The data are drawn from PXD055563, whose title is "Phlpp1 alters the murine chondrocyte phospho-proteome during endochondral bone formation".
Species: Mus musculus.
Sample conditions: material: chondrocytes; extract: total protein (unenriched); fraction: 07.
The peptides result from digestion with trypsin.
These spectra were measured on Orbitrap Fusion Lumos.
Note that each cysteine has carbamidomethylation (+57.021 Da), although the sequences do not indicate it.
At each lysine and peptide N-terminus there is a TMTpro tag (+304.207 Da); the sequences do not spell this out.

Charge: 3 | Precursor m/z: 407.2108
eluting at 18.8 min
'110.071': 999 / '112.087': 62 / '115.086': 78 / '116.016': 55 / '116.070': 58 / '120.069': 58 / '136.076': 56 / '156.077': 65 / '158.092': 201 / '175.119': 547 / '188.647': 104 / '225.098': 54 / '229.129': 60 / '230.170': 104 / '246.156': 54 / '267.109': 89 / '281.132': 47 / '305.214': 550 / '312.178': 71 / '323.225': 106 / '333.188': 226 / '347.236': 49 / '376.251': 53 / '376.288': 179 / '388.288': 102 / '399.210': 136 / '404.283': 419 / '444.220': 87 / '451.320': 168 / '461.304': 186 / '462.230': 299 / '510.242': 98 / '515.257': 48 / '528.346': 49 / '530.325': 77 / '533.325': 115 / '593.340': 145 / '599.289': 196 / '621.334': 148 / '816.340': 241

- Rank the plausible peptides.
  VGCHESAR
Posterior probability: 0.99

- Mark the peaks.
  110.07 immonium H, 112.09 immonium R-17, 158.09 y1-17, 175.12 y1, 229.13 y2-17, 246.16 y2, 267.11 HE internal, 305.21 cleaved tag, 333.19 y3, 376.29 a1, 404.28 b1, 444.22 b5(2+), 461.30 b2, 462.23 y4, 593.34 a3, 599.29 y5, 621.33 b3, 816.34 y7

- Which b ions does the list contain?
  b1, b2, b3 and b5.

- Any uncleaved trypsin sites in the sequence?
  None were missed.

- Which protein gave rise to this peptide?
  NF-kappa-B essential modulator (Ikbkg, O88522), residues 338 to 345.

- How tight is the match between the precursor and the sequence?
  Against the calculated m/z of 407.2106, the error is +0.5 ppm.